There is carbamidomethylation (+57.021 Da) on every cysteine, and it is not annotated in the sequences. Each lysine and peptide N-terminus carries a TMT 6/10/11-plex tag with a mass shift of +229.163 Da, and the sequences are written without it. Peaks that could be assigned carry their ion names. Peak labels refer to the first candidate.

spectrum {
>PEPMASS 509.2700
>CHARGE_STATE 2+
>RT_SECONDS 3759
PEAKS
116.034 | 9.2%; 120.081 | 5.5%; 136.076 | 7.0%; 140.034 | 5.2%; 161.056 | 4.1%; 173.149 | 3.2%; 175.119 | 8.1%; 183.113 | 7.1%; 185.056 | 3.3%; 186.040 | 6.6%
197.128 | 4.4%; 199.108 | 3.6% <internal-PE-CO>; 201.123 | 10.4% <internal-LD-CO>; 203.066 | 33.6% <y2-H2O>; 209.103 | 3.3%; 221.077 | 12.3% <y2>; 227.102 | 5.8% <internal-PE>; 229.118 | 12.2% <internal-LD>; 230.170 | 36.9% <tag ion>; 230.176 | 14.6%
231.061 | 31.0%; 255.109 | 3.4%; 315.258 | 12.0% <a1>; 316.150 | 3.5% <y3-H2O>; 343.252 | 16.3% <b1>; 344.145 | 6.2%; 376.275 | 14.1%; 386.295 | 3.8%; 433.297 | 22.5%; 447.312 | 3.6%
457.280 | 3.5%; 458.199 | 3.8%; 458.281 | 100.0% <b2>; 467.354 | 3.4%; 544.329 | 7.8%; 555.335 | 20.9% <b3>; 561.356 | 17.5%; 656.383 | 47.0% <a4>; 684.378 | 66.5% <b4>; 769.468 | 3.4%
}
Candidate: LDPELDS (prob. 95%)
Modified residues: only the fixed ones; Formula: C41[13C]4H73N8[15N]O17; Calculated monoisotopic mass: 1016.5229 Da; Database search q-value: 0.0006; Source protein: Anaphase-promoting complex subunit 4 (ANAPC4, Q9UJX5); Taxon: Homo sapiens; Measured neutral mass: 1016.525 Da; Order taken from the database: D6-S7

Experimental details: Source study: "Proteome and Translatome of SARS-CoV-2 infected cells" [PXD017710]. Sample from Homo sapiens. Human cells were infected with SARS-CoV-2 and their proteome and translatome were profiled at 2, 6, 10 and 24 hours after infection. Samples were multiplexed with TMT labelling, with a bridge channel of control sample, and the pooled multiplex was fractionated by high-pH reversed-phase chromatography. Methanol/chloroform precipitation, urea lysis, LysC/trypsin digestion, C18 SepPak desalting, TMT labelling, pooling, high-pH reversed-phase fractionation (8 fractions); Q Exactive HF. Experimental condition: run type: fraction series; material: cells; fraction: 1. Digestion was done with trypsin. Precursors were fragmented using HCD; instrument: Q Exactive HF.